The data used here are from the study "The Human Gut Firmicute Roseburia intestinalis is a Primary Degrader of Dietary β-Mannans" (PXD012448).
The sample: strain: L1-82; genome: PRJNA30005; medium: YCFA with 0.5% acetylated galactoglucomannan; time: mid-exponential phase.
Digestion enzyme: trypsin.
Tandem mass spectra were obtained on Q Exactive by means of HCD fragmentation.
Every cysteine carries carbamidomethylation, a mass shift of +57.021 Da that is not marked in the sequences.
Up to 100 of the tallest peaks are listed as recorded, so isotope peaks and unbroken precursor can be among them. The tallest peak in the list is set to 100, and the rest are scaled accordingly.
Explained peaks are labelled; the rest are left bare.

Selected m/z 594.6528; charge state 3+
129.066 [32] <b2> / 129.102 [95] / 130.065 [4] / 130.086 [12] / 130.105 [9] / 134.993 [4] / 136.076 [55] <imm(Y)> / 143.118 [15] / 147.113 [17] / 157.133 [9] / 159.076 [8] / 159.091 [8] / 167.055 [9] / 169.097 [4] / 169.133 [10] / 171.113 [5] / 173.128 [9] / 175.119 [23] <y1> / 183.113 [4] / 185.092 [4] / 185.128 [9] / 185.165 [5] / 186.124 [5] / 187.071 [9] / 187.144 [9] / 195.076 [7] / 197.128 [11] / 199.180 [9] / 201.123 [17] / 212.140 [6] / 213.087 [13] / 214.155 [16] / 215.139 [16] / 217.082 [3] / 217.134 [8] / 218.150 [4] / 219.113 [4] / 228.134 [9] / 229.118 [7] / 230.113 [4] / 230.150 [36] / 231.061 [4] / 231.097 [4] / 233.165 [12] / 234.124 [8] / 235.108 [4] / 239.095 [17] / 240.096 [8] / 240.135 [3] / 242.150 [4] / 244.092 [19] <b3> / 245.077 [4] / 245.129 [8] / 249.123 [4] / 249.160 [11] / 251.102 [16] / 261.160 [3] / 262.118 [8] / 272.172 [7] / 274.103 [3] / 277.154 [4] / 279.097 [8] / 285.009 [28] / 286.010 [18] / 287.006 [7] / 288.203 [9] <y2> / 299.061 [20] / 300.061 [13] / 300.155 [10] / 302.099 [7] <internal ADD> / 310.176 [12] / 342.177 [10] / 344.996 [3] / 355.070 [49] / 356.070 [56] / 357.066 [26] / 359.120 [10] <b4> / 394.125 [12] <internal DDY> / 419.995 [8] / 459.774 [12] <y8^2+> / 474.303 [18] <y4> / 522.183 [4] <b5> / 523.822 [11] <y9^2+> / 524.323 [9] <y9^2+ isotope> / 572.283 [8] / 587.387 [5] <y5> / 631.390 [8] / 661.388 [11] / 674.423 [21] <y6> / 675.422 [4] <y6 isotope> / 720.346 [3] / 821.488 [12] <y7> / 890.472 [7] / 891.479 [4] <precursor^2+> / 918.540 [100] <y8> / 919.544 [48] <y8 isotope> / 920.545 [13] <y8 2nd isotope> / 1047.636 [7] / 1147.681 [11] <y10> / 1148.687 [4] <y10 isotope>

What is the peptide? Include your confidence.
- GADDYITKPFSLSVLR, probability 99%

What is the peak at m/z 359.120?
The identity of the m/z 359.120 peak is b4: the first 4 residues (GADD), charge 1+.

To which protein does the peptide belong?
Stage 0 sporulation protein A homolog (regX3_3, C7GE14), residues 95 to 110.

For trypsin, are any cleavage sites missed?
Zero missed sites.

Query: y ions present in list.
y1, y2, y4, y5, y6, y7, y8, y9 and y10.